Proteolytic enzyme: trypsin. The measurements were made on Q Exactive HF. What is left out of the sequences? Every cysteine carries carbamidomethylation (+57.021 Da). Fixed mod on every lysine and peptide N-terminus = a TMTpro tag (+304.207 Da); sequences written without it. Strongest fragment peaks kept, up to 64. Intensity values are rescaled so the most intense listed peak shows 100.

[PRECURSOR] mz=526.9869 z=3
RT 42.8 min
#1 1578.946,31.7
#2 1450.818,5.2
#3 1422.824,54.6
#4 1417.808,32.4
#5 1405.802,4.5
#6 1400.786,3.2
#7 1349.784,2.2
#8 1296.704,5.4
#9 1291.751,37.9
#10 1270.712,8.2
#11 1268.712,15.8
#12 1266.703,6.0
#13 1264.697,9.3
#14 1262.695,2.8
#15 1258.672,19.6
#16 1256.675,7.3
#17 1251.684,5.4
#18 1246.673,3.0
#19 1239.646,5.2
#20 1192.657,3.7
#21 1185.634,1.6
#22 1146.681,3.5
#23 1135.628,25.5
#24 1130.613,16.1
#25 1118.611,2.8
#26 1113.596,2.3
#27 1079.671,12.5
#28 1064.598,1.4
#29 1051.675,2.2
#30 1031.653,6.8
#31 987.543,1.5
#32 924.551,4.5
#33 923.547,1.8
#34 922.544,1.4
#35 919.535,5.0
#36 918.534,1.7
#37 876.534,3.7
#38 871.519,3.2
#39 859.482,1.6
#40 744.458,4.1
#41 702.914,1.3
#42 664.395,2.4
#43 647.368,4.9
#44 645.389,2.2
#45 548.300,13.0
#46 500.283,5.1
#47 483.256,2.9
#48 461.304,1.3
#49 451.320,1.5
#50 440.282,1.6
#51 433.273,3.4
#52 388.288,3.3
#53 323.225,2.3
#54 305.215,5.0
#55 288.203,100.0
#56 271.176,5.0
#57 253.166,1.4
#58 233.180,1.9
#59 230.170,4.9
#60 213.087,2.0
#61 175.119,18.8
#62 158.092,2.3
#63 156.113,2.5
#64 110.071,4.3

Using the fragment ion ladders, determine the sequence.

At charge 3+, a precursor m/z of 526.9869 gives a neutral mass of 1577.939 Da.

Reading the y ions from the C-terminus, with water plus a proton (19.018) as the start:
y1 175.119: +156.101 = R
y2 288.203: +113.084 = L/I
y4 500.283: +212.080 = perhaps D + P (order unknown)
y6 1031.653: +531.370 = perhaps K(+304.21) + V (order unknown)
y7 1146.681: +115.028 = D
Interval from the last y ion to the full peptide (MH+): 432.27 = Q with the terminal +304.21

The b-ion series, read from the N-terminus, with a start of 1.007 (one proton):
b1 433.273: +432.266 = Q with the terminal +304.21
b2 548.300: +115.027 = D
b3 647.368: +99.068 = V
b4 1079.671: +432.303 = K(+304.21)
b6 1291.751: +212.080 = perhaps D + P (order unknown)
Delta (MH+ - H2O - last b): 269.18 = perhaps L/I + R (order unknown)

From these steps alone: QDVK(212.080 Da)LR. L = Leu or Ile.

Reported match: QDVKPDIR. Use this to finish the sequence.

212.080 = PD (calculated 212.080)
The whole peptide comes to 1577.939 Da, against 1577.939 measured.

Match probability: 99%
Ions assigned:
* 288.203 = y2
* 1291.751 = b6
* 1578.946 = precursor
* 175.119 = y1
* 548.300 = b2
* 1079.671 = b4
* 1031.653 = y6
* 500.283 = y4
* 271.176 = y2-NH3
* 305.215 = tag ion
* 647.368 = b3
* 744.458 = DVKP internal
* 1146.681 = y7
* 433.273 = b1
* 483.256 = y4-NH3
* 158.092 = y1-NH3
* 1051.675 = a4
* 645.389 = KPD internal